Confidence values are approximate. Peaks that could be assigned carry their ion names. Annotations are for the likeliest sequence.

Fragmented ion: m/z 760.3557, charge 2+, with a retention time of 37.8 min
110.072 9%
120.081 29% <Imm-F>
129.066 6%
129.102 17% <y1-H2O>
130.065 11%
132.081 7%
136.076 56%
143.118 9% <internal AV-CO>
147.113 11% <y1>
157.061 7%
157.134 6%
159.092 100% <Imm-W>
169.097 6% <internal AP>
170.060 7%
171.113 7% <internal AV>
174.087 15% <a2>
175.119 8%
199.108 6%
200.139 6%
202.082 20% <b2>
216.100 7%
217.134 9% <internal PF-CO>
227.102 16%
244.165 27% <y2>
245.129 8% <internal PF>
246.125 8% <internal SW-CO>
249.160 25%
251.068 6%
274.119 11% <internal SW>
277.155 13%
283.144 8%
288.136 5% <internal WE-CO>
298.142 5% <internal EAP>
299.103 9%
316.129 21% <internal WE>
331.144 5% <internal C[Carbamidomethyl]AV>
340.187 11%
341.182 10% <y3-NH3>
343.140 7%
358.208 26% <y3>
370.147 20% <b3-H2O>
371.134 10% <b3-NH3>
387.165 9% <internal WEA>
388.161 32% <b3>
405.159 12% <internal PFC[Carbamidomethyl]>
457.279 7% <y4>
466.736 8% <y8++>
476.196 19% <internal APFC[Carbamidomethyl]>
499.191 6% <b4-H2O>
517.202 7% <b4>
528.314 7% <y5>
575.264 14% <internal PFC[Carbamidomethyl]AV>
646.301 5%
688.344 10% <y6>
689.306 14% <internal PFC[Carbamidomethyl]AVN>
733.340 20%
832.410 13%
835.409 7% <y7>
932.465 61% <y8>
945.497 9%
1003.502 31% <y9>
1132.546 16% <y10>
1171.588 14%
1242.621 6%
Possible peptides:
#1 NSWEAPFC[Carbamidomethyl]AVNPK: 99%
Error: +2.8 ppm
Matched intensity: 68%
Bond coverage: 11 of 12
Residues whose order the peaks leave open: N1-S2

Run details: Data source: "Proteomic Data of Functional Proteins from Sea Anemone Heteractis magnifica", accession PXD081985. Experimental condition: organism: Heteractis magnifica; material: tentacle tissue. Protease for the digest: trypsin. Note that the data were acquired on Q Exactive with HCD fragmentation.